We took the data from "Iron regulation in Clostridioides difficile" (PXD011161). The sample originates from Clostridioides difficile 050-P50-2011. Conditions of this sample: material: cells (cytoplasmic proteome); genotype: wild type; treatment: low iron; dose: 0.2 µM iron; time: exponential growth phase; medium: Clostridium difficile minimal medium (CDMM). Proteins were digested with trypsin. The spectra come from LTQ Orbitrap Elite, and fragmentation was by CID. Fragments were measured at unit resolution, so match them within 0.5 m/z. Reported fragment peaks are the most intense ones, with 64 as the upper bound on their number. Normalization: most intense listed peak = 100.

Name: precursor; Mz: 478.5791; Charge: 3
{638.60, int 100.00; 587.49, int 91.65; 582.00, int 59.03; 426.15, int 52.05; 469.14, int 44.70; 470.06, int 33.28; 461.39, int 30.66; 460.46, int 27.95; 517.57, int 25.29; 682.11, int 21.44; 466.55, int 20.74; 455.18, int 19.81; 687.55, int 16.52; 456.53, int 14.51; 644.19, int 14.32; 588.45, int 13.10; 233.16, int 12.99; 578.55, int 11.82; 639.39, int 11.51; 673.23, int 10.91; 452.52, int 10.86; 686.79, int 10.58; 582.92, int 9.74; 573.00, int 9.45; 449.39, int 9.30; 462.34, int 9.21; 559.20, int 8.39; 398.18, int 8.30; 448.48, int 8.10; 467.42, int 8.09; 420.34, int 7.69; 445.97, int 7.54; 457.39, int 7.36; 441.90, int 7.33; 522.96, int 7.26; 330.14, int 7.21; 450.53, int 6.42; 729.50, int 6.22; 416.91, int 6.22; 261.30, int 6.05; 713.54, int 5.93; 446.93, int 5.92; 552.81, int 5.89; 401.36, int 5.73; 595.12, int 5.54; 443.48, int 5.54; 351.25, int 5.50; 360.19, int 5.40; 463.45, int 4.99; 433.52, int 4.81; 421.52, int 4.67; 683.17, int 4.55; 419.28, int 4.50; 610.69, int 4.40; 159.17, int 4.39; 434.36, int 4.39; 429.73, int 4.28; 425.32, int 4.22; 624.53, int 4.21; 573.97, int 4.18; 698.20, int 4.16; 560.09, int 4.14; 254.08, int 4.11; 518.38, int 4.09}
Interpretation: ASLENSLEETKGR - very likely, 95%
PTMs: none
Mass error: -0.2 ppm
Matched intensity: 39%
Backbone bonds with an ion: 7 of 12
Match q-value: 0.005
Observed mass: 1432.715 Da
Order not shown by the fragments: L7-E9, T10-R13
Peak assignments: y4 (461.39), y7++ +LEE (416.91), y8++ +S (460.46), y9++ +N (517.57), y10++ +E (582.00), y11++ +L (638.60), y11+++ (426.15), y12++ +S (682.11), y12+++ (455.18), b2 +AS (159.17), y4 M+1 (462.34)